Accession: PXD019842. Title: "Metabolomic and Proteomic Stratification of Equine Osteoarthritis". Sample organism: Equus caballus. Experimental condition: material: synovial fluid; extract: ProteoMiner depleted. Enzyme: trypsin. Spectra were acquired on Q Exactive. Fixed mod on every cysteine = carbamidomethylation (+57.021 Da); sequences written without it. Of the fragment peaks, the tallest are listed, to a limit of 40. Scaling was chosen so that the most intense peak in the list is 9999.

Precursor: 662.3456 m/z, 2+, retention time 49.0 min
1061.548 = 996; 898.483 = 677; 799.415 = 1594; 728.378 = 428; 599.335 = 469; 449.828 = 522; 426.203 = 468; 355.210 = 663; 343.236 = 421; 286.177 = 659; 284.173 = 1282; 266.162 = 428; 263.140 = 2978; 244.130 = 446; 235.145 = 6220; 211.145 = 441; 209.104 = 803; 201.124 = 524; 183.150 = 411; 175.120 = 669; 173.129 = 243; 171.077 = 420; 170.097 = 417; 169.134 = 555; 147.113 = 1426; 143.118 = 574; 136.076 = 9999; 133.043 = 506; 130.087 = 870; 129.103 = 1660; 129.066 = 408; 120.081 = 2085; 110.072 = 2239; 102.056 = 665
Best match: YVYVAELMAHK (99%)
Mods: none; Formula: C62H94N14O16S; Cleavages seen: 8 of 10; Source protein: Paraoxonase (PON1, F7DTV1); Position in protein: 267-277; Species: Equus caballus; Observed mass: 1322.677 Da
Annotated peaks: {"immonium Y": 136.08, "a2": 235.15, "b2": 263.14, "immonium H": 110.07, "y1-H2O": 129.10, "y7": 799.42, "y1": 147.11, "y2": 284.17, "y9": 1061.55, "y1-NH3": 130.09, "int(AH)": 209.10, "y8": 898.48, "immonium E": 102.06, "y3": 355.21, "y5": 599.34, "b3": 426.20, "y6": 728.38, "y2-H2O": 266.16}